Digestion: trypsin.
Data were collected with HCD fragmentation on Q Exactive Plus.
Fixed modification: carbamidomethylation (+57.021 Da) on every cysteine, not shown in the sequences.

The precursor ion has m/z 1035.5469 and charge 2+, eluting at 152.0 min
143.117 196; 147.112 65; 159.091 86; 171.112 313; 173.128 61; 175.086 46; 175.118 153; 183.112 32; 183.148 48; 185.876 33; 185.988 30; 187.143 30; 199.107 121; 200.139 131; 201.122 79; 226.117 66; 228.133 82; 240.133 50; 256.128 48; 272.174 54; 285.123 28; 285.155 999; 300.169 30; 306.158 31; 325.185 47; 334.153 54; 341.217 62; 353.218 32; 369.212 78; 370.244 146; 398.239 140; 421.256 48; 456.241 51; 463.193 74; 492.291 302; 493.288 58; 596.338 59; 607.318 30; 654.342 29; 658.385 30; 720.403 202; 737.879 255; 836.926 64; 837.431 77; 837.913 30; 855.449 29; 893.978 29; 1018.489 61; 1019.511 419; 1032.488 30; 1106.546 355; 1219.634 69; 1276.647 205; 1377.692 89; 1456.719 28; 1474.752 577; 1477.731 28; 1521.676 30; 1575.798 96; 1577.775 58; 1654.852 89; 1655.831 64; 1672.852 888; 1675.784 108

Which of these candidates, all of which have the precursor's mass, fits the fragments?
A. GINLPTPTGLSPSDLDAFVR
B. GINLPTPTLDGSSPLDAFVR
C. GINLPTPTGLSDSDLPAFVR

Selected: A, GINLPTPTGLSPSDLDAFVR. b and y ions that find a matching peak: 19 for A, 16 for B and 17 for C.

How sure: 99%
Fragment matches: 175.12 -> y1; 421.26 -> y3; 492.29 -> y4; 607.32 -> y5; 720.40 -> y6; 1019.51 -> y9; 1106.55 -> y10; 1219.63 -> y11; 1276.65 -> y12; 1377.69 -> y13; 1474.75 -> y14; 737.88 -> y14^2+; 1575.80 -> y15; 1672.85 -> y16; 836.93 -> y16^2+; 171.11 -> b2; 285.16 -> b3; 398.24 -> b4; 596.34 -> b6; 1654.85 -> y16-18; 1655.83 -> y16-17; 143.12 -> a2; 370.24 -> a4; 173.13 -> internal LS-28; 183.11 -> internal LS-18; 199.11 -> internal PT; 200.14 -> internal IN-28; 201.12 -> internal LS; 228.13 -> internal IN; 256.13 -> internal PTG; 325.19 -> internal NLP; 341.22 -> internal INL; 369.21 -> internal PTGL; 456.24 -> internal PTGLS; 837.43 -> y16^2+ M+1